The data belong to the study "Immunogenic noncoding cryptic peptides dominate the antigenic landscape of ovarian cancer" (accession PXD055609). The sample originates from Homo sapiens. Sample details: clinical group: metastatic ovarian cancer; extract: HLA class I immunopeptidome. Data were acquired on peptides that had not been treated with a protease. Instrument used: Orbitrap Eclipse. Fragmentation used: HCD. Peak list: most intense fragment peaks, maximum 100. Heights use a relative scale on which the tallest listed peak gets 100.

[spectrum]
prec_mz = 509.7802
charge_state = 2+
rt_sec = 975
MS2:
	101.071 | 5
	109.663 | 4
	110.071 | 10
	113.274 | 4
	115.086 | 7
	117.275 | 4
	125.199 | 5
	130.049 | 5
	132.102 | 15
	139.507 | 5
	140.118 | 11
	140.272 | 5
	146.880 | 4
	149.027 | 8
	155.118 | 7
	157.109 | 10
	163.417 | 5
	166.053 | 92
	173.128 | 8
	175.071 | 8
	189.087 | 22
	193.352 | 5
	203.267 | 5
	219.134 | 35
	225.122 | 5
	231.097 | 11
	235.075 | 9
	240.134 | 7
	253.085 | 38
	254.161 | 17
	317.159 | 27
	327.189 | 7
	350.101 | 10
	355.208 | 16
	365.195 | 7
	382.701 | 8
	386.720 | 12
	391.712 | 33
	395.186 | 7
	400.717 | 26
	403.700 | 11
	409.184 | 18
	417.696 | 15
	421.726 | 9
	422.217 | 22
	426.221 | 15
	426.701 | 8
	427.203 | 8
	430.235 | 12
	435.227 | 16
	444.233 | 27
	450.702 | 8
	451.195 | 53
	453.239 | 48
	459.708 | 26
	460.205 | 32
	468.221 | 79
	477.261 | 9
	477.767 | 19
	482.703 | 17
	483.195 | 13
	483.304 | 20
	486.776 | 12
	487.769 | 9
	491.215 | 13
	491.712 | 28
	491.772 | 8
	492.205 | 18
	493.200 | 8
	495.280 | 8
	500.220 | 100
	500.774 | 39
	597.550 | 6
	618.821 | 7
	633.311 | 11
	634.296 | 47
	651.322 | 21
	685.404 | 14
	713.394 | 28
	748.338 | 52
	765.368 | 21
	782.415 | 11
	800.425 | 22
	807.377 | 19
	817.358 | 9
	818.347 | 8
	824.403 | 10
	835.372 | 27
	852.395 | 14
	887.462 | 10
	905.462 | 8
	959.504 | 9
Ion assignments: y1 at 132.102; y2 at 219.134; b2 at 254.161; b3 at 355.208; b7-H2O^2+ at 391.712; b7^2+ at 400.717; b8-H2O^2+ at 435.227; b8^2+ at 444.233; b4 at 483.304; prec-H2O^2+ at 500.774; b6 at 713.394; b7-H2O at 782.415; b7 at 800.425; b8 at 887.462
Proposed peptide: RPTKTESSL
Conf.: 99%
Modified residues: none; Elemental formula: C42H75N13O16; Precursor mass error: +0.4 ppm; Share of listed intensity explained: 20%; Backbone bonds with an ion: 6 of 8; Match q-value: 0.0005; Source protein: Semaphorin-4B (SEMA4B, Q9NPR2); Observed mass: 1017.546 Da; Order not shown by the fragments: R1-P2, T5-E6